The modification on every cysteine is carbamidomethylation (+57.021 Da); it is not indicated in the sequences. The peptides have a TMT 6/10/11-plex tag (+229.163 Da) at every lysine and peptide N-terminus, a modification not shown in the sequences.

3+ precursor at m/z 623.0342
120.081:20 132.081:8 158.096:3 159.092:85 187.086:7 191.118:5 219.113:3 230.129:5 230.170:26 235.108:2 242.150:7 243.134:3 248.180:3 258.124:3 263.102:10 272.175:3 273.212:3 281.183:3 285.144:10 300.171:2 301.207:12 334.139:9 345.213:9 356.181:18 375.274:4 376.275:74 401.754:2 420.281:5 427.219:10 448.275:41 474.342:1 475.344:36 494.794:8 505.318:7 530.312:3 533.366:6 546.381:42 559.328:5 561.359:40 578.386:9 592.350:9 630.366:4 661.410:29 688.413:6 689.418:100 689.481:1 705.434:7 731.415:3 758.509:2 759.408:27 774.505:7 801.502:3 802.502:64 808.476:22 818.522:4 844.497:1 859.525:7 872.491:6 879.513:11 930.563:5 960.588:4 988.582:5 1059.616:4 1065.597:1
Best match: AFIQLWAFDAVK (prob. 0.99)
PTMs: only the fixed ones
Matched intensity: 78%
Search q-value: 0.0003
Protein: Protein AMBP (AMBP, P02760)
Protein positions: 298-309
Organism: Homo sapiens
Ions assigned: b4 (689.42), immonium W (159.09), y1 (376.28), b5 (802.50), y3 (546.38), b2 (448.28), b3 (561.36), y2 (475.34), y4 (661.41), tag ion (230.17), y5 (808.48), immonium F (120.08), b1 (301.21), y6 (879.51), int(FD) (263.10), int(AFD) (334.14), a5 (774.51), int(IQ) (242.15), a3 (533.37), b6 (988.58), int(AF-CO) (191.12), a2 (420.28), int(WA-CO) (230.13), b7 (1059.62), a6 (960.59), int(WA) (258.12), int(AF) (219.11), a1 (273.21), int(LW-CO) (272.18), int(LW) (300.17), int(FD-CO) (235.11), y7 (1065.60)

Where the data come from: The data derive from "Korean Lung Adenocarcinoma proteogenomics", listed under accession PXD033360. Sample species: Homo sapiens. Recorded for this sample: material: lung tissue; clinical group: never-smoker lung adenocarcinoma without EGFR or ALK alteration; extract: tryptic peptides, high-pH reversed-phase fraction, global proteome; fraction: 8. Proteolysis was carried out with trypsin. MS/MS on Q Exactive, fragmentation by HCD.